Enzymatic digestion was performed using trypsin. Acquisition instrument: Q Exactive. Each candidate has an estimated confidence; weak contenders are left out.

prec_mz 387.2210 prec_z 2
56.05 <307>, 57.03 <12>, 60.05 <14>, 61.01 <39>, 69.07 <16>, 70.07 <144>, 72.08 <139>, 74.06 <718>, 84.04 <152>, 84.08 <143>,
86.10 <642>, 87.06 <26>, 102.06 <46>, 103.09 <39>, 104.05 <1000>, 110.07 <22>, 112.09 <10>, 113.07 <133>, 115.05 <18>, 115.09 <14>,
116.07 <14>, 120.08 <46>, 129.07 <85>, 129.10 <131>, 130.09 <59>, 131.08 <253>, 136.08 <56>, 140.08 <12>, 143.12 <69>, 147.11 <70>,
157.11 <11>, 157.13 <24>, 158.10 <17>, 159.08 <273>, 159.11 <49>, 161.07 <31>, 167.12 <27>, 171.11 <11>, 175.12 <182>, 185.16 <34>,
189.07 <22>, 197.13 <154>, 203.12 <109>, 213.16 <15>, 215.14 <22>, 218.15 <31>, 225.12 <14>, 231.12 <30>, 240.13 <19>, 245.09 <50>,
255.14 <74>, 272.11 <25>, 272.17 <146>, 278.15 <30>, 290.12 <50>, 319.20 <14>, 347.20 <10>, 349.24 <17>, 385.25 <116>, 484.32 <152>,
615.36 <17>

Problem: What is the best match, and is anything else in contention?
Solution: TGMVIPR [0.99]

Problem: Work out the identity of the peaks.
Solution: immonium P = 70.07, immonium V = 72.08, a1 = 74.06, immonium L/I = 86.10, immonium M = 104.05, immonium R-NH3 = 112.09, a2 = 131.08, y1-H2O = 157.11, b2 = 159.08, internal GM-CO = 161.07, y1 = 175.12, internal VI-CO = 185.16, internal GM = 189.07, internal MV-CO = 203.12, internal VI = 213.16, internal MV = 231.12, y2-NH3 = 255.14, b3-H2O = 272.11, y2 = 272.17, b3 = 290.12, y3 = 385.25, y4 = 484.32

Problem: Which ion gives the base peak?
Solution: m/z 104.05 is immonium M: the immonium ion of methionine.

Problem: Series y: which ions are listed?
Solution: y1, y2, y3 and y4.

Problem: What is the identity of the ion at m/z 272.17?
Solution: Ion y2 is the peak at m/z 272.17: the last 2 residues (PR), charge 1+.